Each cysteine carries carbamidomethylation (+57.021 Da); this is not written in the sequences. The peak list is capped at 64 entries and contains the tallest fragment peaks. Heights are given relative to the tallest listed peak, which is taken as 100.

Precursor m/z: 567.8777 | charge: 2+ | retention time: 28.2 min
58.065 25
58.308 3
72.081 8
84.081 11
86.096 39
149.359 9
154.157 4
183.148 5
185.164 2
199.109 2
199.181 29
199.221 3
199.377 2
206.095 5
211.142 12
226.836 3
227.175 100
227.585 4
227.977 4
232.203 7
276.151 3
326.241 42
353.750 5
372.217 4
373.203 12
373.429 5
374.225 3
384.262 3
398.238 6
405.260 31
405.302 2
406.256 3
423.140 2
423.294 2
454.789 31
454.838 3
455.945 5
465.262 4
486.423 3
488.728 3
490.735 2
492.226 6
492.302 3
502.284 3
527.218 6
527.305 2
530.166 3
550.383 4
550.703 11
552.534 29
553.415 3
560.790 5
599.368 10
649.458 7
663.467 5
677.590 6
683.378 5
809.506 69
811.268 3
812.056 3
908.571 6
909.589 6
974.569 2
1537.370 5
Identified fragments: 276.151 = y2 +EK, 373.203 = y3 +P, 599.368 = y5 +LL, 809.506 = y7 +PL, 405.260 = y7^2, 908.571 = y8 +V, 454.789 = y8^2, 227.175 = b2 +LL, 326.241 = b3 +V, 423.294 = b4 +P, 649.458 = b6 +LL, 199.181 = a2, 183.148 = PL-CO internal, 211.142 = PL internal, 72.081 = immonium V, 84.081 = immonium K-NH3, 86.096 = immonium L/I
Proposed peptides:
  LLVPLLLPEK | 99%
Mods: none | Chemical formula: C56H99N11O13 | Precursor error: -1.4 ppm | Neutral mass: 1133.741 Da | Order not shown by the fragments: E9-K10

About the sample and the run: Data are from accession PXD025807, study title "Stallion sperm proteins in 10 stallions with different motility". Taxonomy: Equus caballus. Experimental condition: material: spermatozoa; method: reversed-phase UHPLC, positive ESI, Q-TOF, auto MS/MS, label-free. enzyme=trypsin. Fragmentation technique: CID.